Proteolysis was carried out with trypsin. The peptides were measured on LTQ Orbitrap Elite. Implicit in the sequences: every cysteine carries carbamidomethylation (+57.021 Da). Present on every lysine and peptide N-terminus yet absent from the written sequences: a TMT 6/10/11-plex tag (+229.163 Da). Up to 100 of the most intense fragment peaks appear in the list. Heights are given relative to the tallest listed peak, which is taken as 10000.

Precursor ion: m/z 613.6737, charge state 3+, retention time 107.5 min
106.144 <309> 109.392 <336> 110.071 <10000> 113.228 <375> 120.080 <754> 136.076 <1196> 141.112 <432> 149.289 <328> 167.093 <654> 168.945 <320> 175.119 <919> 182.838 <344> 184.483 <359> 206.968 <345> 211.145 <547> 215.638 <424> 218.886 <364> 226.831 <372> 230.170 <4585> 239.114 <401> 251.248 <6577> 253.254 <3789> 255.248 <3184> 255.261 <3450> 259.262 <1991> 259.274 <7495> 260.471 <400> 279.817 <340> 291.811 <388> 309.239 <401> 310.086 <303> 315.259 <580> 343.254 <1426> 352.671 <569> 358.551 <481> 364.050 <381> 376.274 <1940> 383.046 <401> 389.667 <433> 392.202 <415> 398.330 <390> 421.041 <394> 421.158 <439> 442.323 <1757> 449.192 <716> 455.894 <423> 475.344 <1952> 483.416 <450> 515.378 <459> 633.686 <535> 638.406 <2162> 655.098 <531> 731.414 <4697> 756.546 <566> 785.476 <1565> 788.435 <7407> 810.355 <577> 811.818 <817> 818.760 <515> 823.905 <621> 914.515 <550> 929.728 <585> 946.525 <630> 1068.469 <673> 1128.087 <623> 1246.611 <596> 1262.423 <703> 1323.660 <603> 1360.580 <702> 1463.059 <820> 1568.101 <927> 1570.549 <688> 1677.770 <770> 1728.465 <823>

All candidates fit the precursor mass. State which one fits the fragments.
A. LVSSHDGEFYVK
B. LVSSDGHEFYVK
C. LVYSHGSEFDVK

B fits best. Totals of matched b and y ions: 7 for A, 9 for B and 4 for C.

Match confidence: 99%
Annotation:
m/z 110.071: imm(H)
m/z 120.080: imm(F)
m/z 136.076: imm(Y)
m/z 230.170: cleaved tag
m/z 315.259: a1
m/z 343.254: b1
m/z 376.274: y1
m/z 442.323: b2
m/z 475.344: y2
m/z 638.406: y3
m/z 731.414: b5
m/z 785.476: y4
m/z 788.435: b6
m/z 914.515: y5